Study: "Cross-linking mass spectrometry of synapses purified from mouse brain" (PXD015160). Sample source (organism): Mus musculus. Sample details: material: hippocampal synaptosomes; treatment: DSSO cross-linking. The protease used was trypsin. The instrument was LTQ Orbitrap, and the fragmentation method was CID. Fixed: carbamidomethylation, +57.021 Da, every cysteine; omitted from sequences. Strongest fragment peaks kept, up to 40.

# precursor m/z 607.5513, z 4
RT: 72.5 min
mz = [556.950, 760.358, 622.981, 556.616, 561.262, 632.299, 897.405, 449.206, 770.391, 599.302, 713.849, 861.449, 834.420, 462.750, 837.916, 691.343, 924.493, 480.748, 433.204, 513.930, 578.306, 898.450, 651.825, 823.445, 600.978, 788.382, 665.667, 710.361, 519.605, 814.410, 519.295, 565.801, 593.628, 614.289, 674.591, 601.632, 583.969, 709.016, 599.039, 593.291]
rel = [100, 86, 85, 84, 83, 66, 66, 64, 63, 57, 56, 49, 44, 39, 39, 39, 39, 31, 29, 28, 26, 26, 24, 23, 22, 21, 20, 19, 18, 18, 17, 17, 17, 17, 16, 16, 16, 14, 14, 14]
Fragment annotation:
433.204	y3 +EER
561.262	y4 +Q
632.299	y5 +A
760.358	y6 +Q
814.410	y13(2+)
713.849	b12(2+)
770.391	b13(2+) +L
513.930	b13(3+)
834.420	b14(2+) +Q
556.616	b14(3+)
898.450	b15(2+) +Q
599.302	b15(3+)
622.981	b16(3+) +A
665.667	b17(3+) +Q
614.289	y5-H2O
556.950	b14(3+) 13C
Call: GKDEELQNVREQLQQAQEER
Probability correct: 0.90
Other candidates: none found
PTMs: none
Calculated mass: 2426.1786 Da
Mass error: -1.0 ppm